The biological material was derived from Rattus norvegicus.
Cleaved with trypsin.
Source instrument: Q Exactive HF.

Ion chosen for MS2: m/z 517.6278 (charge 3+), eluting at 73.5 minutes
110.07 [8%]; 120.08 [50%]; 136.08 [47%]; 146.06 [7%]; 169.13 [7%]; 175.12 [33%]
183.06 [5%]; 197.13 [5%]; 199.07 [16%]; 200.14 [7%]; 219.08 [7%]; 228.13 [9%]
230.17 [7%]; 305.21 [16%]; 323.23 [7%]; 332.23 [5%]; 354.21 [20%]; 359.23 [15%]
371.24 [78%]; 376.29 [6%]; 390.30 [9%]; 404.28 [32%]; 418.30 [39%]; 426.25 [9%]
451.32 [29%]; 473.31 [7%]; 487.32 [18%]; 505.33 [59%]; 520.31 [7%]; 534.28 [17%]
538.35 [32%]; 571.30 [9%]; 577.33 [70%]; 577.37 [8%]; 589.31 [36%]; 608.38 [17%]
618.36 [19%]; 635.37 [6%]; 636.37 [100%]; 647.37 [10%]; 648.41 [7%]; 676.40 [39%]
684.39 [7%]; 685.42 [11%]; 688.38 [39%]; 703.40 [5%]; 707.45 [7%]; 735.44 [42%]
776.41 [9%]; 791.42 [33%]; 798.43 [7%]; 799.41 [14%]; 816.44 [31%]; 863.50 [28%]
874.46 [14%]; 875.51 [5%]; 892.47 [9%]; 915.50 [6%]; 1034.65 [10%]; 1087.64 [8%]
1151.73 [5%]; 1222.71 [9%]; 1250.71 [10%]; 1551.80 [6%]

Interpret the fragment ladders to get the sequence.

The neutral mass of the precursor (m/z 517.6278, 3+) is 1549.862 Da.

y ions: C-terminus first, starting mass water plus a proton (19.018):
y1 175.12: +156.10 = R
y3 371.24: +196.12 = maybe P + V; order not shown
y 589.31: +218.07 = maybe A + M(+15.99), or M + S; order not shown
y 688.38: +99.07 = V
y 816.44: +128.06 = Q
y 915.50: +99.06 = V
MH+ minus the last y ion: 635.37 = a gap that this step does not resolve

b-ion series, N-terminus onward, starting at 1.007 (a proton):
b1 418.30: +417.29 = L/I with the terminal +304.21
b2 505.33: +87.03 = S
b3 636.37: +131.04 = M
b4 735.44: +99.07 = V
b5 863.50: +128.06 = Q

Reading, N- to C-terminus: [TMTpro]-LSMVQV{218.07}{196.12}R (unresolved stretches are given as masses). L is written for L/I.

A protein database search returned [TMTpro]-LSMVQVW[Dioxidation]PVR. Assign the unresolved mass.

The gap of 218.07 is W[Dioxidation], calculated 218.069.
The gap of 196.12 is PV, calculated 196.121.
Its calculated mass is 1549.861 Da, and the precursor gives 1549.862.

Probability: 0.90
Annotated peaks:
636.37	b3
371.24	y3
505.33	b2
735.44	b4
688.38	y5
418.30	b1
589.31	y4
175.12	y1
816.44	y6
863.50	b5
354.21	y3-17
618.36	b3-18
487.32	b2-18
608.38	a3
305.21	intact tag
799.41	y6-17
571.30	y4-18
228.13	internal VQ
390.30	a1
200.14	internal VQ-28
169.13	internal PV-28
707.45	a4
915.50	y7
197.13	internal PV